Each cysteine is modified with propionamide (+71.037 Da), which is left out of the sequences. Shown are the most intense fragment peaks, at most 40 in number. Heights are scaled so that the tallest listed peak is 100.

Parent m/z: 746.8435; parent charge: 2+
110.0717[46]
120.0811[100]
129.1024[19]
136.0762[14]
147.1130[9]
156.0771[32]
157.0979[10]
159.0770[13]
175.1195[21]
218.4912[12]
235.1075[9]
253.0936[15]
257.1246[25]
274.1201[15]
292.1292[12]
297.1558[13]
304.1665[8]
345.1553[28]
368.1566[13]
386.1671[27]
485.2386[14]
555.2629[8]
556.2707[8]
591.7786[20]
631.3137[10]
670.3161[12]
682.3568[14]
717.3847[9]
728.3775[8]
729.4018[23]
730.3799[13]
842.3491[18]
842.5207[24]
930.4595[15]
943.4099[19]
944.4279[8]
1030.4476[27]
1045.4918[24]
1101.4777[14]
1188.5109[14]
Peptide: FYHDALDVNNER, probability 0.99
PTMs: none; Chemical formula: C65H93N19O22; Calculated mass: 1491.6743 Da; Precursor mass error: -1.2 ppm; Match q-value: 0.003; Precursor neutral mass: 1491.672 Da; Specificity: one end was not made by the enzyme; Residues whose order the peaks leave open: F1-Y2, A5-D7, V8-N10
Peak identities: 120.0811 immonium F, 110.0717 immonium H, 1045.4918 y9, 175.1195 y1, 591.7786 y10++, 930.4595 y8, 136.0762 immonium Y, 631.3137 y5, 304.1665 y2

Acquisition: Enzyme: trypsin. Instrument = Q Exactive.